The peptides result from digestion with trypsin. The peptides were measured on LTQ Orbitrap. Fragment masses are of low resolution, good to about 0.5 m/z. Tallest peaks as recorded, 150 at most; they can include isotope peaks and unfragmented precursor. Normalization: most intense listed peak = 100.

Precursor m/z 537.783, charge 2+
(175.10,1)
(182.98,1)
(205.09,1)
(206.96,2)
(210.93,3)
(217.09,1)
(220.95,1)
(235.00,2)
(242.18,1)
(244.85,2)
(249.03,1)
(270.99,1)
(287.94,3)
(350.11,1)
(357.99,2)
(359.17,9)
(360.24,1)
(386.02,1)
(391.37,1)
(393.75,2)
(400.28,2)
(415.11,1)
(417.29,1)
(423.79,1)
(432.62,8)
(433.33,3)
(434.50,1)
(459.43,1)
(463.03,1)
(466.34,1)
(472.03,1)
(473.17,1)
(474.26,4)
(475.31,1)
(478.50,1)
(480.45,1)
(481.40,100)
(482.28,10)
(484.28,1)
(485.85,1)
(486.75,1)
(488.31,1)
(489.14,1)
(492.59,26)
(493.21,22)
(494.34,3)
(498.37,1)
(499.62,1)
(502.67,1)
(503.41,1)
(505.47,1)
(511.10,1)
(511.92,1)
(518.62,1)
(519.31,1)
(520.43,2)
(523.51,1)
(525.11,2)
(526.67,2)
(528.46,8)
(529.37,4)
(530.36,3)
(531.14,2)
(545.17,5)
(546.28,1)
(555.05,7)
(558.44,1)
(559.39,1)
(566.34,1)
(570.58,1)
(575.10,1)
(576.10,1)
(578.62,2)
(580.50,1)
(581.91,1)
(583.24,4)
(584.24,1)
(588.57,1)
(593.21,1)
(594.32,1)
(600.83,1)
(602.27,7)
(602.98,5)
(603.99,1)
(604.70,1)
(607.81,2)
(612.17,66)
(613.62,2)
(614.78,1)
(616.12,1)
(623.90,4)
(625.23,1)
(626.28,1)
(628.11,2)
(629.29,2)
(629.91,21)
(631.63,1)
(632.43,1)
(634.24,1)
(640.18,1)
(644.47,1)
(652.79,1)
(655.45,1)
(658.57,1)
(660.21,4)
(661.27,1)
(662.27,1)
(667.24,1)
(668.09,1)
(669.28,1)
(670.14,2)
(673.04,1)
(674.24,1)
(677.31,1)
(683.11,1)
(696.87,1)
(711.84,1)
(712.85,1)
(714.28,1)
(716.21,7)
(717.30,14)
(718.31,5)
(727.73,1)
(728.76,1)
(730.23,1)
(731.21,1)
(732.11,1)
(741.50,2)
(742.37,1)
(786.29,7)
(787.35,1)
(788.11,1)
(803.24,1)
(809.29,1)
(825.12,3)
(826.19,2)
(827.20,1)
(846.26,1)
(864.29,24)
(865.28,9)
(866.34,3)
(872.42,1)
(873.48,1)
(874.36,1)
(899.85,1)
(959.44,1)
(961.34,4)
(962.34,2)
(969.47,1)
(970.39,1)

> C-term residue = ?
R = arginine.

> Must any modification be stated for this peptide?
No modification to report.

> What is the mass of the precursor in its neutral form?
1073.551 Da, where the mass equals 2 times (m/z − 1.00728).

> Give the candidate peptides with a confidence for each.
IPFGDADALR
Confidence: 99%

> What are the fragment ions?
210.93: b2 | 359.17: y3 | 360.24: y3 iso1 | 432.62: y8(2+) | 474.26: y4 | 475.31: y4 iso1 | 481.40: y9(2+) | 528.46: precursor-H2O(2+) | 545.17: y5 | 546.28: y5 iso1 | 583.24: b6-H2O | 584.24: b6-H2O iso1 | 660.21: y6 | 661.27: y6 iso1 | 716.21: b7 | 717.30: y7 | 718.31: y7 iso1 | 864.29: y8 | 865.28: y8 iso1 | 961.34: y9 | 962.34: y9 iso1

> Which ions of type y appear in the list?
y3, y4, y5, y6, y7, y8 and y9.